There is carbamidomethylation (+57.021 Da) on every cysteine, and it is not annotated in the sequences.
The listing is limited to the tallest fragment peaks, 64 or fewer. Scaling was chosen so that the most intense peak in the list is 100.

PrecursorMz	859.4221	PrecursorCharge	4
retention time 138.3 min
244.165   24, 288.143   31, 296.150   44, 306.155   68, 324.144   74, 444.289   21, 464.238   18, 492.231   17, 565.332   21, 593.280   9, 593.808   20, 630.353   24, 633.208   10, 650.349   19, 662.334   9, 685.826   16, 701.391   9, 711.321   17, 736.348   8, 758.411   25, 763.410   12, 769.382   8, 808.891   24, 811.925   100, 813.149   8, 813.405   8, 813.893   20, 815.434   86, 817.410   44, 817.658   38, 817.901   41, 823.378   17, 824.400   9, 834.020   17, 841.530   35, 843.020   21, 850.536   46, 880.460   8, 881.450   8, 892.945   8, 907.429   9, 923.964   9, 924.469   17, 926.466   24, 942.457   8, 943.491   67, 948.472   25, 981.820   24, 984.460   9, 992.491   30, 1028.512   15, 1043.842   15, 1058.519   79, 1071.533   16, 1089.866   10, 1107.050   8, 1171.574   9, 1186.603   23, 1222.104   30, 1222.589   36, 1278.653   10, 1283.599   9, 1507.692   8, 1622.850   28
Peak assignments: b3-H2O 288.143, int HW-CO 296.150, b3 306.155, int HW 324.144, y4 444.289, a4 464.238, b4 492.231, int PPEIK 565.332, b5 593.280, y12^2+ 593.808, y6 630.353, y13^2+ 650.349, y7 701.391, y8 758.411, y16^2+ 811.925, y9 815.434, y17^2+ 880.460, y18^2+ 923.964, y18^2+ 13C 924.469, y10-NH3 926.466, y10 943.491, y29^3+ 981.820, b9 992.491, y30^3+ 1043.842, y11 1058.519, y21^2+ 1071.533, y22^2+ 1107.050, y23^2+ 1171.574, y12 1186.603, y24^2+ 1222.104, b11 1222.589, y25^2+ 1278.653, y16 1622.850
Best candidate: APHWTSAQLTEASAHSHPPEIKDQGGAGEGLVR
Match confidence: 90%
Other contenders: nothing close
Bond coverage: 20 of 32

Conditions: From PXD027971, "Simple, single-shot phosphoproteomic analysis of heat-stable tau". Species listed for the study: Macaca mulatta and Rattus norvegicus. The sample: material: dorsolateral prefrontal cortex; time: 28.6 years of age; age group: aged; extract: heat-stable fraction, total lysate (unenriched). Enzyme: trypsin. Instrument = Q Exactive.